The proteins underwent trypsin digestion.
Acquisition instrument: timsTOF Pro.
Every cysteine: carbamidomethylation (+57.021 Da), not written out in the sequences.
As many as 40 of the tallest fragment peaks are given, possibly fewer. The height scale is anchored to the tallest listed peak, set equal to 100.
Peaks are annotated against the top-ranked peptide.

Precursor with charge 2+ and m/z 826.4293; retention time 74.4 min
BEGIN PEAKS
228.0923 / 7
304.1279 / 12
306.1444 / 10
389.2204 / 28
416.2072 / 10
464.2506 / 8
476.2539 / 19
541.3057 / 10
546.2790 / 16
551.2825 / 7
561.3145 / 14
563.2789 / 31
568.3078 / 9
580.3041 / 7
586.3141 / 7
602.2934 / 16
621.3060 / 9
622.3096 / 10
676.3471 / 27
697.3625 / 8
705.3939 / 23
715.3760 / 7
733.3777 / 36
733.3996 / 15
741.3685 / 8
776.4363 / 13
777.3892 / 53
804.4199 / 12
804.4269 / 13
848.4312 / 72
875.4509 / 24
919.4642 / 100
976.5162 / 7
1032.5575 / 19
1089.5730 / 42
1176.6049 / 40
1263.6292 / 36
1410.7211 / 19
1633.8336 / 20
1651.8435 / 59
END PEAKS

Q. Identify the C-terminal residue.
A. Residue: arginine (R).

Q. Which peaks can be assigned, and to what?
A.
y4	561.31
y5	676.35
y6	777.39
y7	848.43
y8	919.46
y9	1032.56
y10	1089.57
y11	1176.60
y12	1263.63
y13	1410.72
y14 2+	741.37
b4	389.22
b5	476.25
b6	563.28
b8	733.38
b9	804.43
b10	875.45
b11	976.52
b7-H2O	602.29
b8-H2O	715.38
a8	705.39
a9	776.44
p	1651.84
int. AFS	306.14

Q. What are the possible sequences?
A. GLAFSSGLAATDCILR
Estimated confidence: 99%
Competing matches: n/a

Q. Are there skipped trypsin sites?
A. None.